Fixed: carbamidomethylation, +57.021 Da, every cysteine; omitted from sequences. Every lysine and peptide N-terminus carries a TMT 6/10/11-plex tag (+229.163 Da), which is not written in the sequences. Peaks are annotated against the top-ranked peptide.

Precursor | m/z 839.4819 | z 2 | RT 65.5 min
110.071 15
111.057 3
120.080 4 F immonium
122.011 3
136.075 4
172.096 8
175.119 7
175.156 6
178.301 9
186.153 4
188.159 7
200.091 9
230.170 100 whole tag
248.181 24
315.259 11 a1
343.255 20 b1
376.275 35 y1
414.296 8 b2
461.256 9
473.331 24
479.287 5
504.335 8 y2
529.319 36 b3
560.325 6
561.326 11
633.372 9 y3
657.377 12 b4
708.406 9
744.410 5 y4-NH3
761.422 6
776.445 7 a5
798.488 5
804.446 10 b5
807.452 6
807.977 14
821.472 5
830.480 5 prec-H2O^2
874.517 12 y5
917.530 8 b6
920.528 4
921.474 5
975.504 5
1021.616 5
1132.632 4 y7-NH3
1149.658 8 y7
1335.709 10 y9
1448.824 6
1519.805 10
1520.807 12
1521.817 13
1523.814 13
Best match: LADQFLQEQK
Confidence in the match: almost certain, 99%
Formula: C70[13C]8H126N16[15N]2O22 | Calculated monoisotopic mass: 1676.9503 Da | Backbone bonds with an ion: 9 of 9 | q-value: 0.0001 | Species: Mus musculus | Neutral mass: 1676.949 Da

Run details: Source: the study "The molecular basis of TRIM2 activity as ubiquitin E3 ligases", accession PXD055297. The study's record names Homo sapiens and Mus musculus. The sample: method: TMT isobaric labelling, high pH reversed-phase fractionation, nanoLC-MS/MS DDA; fraction: fraction 11. The digesting enzyme was trypsin. Frag. method: HCD.